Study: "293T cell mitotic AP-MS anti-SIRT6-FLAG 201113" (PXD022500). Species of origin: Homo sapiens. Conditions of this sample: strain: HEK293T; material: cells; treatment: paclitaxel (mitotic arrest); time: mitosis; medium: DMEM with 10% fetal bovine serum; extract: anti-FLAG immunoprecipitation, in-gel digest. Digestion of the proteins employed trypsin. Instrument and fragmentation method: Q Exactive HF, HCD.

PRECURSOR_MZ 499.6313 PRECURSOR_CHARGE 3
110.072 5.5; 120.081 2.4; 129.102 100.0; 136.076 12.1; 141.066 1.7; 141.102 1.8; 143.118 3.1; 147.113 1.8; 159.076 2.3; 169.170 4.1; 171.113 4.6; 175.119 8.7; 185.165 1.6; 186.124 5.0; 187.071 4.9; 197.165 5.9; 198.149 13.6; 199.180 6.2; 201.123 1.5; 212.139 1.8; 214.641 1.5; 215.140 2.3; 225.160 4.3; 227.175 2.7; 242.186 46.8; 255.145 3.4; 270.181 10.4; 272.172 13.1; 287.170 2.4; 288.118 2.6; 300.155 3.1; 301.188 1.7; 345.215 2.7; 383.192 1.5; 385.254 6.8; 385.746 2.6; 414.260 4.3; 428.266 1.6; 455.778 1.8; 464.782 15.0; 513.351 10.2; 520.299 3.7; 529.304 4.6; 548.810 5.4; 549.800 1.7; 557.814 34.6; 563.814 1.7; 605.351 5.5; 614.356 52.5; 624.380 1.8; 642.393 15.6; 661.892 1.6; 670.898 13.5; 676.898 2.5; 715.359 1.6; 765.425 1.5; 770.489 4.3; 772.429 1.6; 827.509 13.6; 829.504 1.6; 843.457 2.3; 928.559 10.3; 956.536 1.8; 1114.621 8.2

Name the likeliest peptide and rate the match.
#1 (+57.02)-VLLGETGKEKLPR (confidence 85%)
#2 another sequence or form (confidence 15%)

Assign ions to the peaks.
{"a1": 129.102, "internal-TG-H2O": 141.066, "internal-LG-CO": 143.118, "internal-TG": 159.076, "internal-LG": 171.113, "y1": 175.119, "internal-GK": 186.124, "internal-GE": 187.071, "internal-LL-CO": 199.180, "internal-LL": 227.175, "a2": 242.186, "y2-NH3": 255.145, "b2": 270.181, "y2": 272.172, "internal-TGK": 287.170, "internal-GET": 288.118, "internal-LGE": 300.155, "y3": 385.254, "y6++": 385.746, "y7++": 414.260, "y8-H2O++": 455.778, "y8++": 464.782, "y4": 513.351, "y9-H2O++": 520.299, "y9++": 529.304, "y10-H2O++": 548.810, "y10++": 557.814, "y11-H2O++": 605.351, "y11++": 614.356, "y5-H2O": 624.380, "y5": 642.393, "b12++": 661.892, "y12++": 670.898, "y6": 770.489, "y7": 827.509, "y8": 928.559, "y10": 1114.621}

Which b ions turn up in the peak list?
b2 and b12.

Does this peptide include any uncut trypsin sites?
The sequence shows 2: after K8 and K10.

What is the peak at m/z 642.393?
The ion y5 gives the peak at m/z 642.393; it corresponds to the last 5 residues (EKLPR), charge 1+.